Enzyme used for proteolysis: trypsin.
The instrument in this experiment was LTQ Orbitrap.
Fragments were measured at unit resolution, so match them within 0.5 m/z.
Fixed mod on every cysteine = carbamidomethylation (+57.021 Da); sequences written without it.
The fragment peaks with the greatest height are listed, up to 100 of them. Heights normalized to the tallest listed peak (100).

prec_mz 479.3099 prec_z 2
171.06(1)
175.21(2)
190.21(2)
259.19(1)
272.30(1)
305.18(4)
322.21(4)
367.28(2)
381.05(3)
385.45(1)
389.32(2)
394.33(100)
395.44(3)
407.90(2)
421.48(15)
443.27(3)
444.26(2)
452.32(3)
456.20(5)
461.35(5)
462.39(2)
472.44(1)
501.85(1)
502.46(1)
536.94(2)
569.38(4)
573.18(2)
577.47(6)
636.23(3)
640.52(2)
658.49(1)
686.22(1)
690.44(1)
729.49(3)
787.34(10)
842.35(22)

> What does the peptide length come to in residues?
Its length is 9 residues.

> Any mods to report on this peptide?
Nope.

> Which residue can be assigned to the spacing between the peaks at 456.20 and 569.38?
Here the gap is 113.18, a match for leucine or isoleucine (L/I) with its residue mass of 113.08.

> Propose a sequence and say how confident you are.
FGLALALRP
Match confidence: 95%

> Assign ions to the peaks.
* 456.20 = y4
* 569.38 = y5
* 640.52 = y6
* 573.18 = b6
* 842.35 = b8

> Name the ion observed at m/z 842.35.
It is b8 at m/z 842.35: the first 8 residues (FGLALALR), charge 1+.